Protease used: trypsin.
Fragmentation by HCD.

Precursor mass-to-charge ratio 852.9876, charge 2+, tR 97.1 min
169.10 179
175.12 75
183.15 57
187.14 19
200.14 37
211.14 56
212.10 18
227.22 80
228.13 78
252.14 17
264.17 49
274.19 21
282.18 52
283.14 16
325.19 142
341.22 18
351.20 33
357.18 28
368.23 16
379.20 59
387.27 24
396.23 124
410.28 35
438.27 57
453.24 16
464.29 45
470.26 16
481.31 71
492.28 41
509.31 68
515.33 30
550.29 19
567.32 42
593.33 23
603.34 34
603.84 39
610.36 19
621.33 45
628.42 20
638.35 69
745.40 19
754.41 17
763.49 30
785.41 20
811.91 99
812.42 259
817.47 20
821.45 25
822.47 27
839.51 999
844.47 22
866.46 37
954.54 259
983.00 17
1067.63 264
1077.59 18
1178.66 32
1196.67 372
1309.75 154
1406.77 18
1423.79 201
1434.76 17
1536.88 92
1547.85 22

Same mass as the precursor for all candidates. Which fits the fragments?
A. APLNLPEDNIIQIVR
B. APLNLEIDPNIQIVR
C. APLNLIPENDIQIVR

B, i.e. APLNLEIDPNIQIVR.

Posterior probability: 99%
Labelled peaks: 175.12 = y(1); 274.19 = y(2); 387.27 = y(3); 515.33 = y(4); 628.42 = y(5); 839.51 = y(7); 954.54 = y(8); 1067.63 = y(9); 1196.67 = y(10); 1309.75 = y(11); 1423.79 = y(12); 1536.88 = y(13); 817.47 = y(14)²⁺; 169.10 = b(2); 282.18 = b(3); 396.23 = b(4); 509.31 = b(5); 638.35 = b(6); 866.46 = b(8); 1178.66 = y(10)-H2O; 1406.77 = y(12)-NH3; 264.17 = b(3)-H2O; 379.20 = b(4)-NH3; 492.28 = b(5)-NH3; 621.33 = b(6)-NH3; 368.23 = a(4); 481.31 = a(5); 610.36 = a(6); 844.47 = p-NH3²⁺; 183.15 = internal PL-CO; 200.14 = internal LN-CO; 211.14 = internal PL; 212.10 = internal PN; 228.13 = internal LN; 325.19 = internal PLN; 341.22 = internal LNL; 357.18 = internal NLE; 438.27 = internal PLNL; 470.26 = internal LNLE; 567.32 = internal PLNLE